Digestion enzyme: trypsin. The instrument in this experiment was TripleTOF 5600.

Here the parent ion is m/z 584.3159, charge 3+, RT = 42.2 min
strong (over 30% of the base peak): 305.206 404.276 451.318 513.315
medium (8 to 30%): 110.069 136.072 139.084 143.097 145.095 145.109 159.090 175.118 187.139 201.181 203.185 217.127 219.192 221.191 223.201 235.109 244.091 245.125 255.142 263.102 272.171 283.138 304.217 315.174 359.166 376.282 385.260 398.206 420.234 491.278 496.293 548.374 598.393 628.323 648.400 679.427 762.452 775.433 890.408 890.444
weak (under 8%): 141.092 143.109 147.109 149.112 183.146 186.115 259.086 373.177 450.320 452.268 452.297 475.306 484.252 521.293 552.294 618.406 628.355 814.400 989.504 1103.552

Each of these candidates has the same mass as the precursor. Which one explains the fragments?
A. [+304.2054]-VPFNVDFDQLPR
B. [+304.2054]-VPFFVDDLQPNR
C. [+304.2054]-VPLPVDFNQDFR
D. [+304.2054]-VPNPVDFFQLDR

A.

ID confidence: 99%
Matched peaks:
175.118 → y1
255.142 → y2-17
272.171 → y2
376.282 → a1
385.260 → y3
404.276 → b1
496.293 → y4-17
513.315 → y4
648.400 → b3
762.452 → b4
890.444 → y7
989.504 → y8
1103.552 → y9